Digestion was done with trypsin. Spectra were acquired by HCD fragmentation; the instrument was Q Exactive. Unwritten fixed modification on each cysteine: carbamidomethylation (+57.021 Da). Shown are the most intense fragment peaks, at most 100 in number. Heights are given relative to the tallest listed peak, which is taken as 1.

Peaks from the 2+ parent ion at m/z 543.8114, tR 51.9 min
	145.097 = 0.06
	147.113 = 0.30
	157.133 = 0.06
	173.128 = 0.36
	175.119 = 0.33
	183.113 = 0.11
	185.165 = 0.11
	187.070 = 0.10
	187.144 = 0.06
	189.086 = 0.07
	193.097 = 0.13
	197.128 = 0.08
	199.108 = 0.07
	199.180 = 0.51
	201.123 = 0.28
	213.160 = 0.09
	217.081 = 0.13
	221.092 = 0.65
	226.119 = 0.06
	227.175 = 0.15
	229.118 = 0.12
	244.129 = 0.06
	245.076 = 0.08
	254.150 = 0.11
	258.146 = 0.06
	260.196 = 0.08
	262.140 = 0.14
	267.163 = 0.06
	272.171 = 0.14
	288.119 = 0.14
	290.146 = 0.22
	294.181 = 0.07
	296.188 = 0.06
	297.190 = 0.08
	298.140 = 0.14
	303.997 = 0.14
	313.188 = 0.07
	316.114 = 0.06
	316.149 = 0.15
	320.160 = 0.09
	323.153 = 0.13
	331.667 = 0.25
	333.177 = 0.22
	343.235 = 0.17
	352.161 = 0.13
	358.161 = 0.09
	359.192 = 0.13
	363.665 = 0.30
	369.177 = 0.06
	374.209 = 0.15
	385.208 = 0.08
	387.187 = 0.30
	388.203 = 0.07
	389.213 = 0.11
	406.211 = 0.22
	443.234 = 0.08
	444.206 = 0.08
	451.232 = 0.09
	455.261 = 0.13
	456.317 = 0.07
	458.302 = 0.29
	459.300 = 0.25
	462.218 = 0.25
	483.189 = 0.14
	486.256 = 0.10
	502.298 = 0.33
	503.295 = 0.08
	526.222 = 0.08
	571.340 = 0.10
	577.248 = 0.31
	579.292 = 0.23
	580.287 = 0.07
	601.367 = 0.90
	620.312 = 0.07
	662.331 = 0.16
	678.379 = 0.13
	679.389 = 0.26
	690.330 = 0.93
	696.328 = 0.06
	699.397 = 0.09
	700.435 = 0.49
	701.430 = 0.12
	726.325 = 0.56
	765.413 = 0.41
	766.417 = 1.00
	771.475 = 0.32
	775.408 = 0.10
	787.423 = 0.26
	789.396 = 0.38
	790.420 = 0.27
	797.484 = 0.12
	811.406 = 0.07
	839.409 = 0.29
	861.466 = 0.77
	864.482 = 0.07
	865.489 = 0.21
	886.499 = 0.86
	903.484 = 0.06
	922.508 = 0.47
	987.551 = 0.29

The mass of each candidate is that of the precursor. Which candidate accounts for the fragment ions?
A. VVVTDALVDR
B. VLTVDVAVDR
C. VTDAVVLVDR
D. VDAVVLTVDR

C, sequence VTDAVVLVDR. Looking at matched b and y ions, we get 7 for A, 6 for B, 14 for C and 6 for D.

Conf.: near certain, 99%
Assignments:
173.128 → a2
175.119 → y1
183.113 → b2-H2O
201.123 → b2
288.119 → int. TDA
290.146 → y2
298.140 → b3-H2O
316.149 → b3
359.192 → a4
369.177 → b4-H2O
385.208 → int. DAVV
387.187 → b4
389.213 → y3
486.256 → b5
502.298 → y4
601.367 → y5
700.435 → y6
771.475 → y7
797.484 → b8
886.499 → y8
987.551 → y9
Likely interfering peptide: VDHVQM[+15.9949]IVLDEADK, 3+, precursor 543.27. Ions: y1 147.113, y2 262.140, y3 333.177, b3 352.161, b4 451.232, y4 462.218, y5 577.248, b5 579.292, y6 690.330, b6 726.325, y7 789.396, b7 839.409